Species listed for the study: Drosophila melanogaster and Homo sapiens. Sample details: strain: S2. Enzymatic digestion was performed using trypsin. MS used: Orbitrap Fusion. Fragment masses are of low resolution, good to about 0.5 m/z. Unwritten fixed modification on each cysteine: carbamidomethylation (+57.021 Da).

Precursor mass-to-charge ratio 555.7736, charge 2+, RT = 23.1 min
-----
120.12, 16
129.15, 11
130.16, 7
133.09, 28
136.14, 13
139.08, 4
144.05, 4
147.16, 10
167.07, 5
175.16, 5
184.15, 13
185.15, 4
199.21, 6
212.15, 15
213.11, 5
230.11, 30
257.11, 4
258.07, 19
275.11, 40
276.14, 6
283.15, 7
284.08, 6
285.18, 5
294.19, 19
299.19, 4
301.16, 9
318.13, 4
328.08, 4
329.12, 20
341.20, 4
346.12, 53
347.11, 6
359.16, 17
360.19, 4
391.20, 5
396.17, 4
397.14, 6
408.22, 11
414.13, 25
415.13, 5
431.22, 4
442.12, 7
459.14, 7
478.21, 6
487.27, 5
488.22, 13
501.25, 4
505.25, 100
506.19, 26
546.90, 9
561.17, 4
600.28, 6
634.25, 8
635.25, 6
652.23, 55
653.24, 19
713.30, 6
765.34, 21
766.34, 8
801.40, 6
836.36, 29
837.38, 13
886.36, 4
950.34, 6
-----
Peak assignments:
- 120.12: Imm-F
- 129.15: y1-H2O
- 133.09: a1
- 147.16: y1
- 257.11: b2-H2O
- 258.07: b2-NH3
- 275.11: b2
- 294.19: y2
- 318.13: a3
- 328.08: b3-H2O
- 329.12: b3-NH3
- 346.12: b3
- 391.20: y3-NH3
- 408.22: y3
- 431.22: a4
- 442.12: b4-NH3
- 459.14: b4
- 487.27: y4-H2O
- 488.22: y4-NH3
- 505.25: y4
- 506.19: y4 isotope
- 546.90: precursor-H2O^2
- 652.23: y5
- 653.24: y5 isotope
- 765.34: y6
- 766.34: y6 isotope
- 836.36: y7
- 837.38: y7 isotope
Shortlist:
#1 CNALFPNFK (confidence 0.99)
Monoisotopic mass: 1109.5328 Da; Intensity explained: 67%; Cleavages seen: 7 of 8; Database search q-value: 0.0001; Protein's organism: Drosophila melanogaster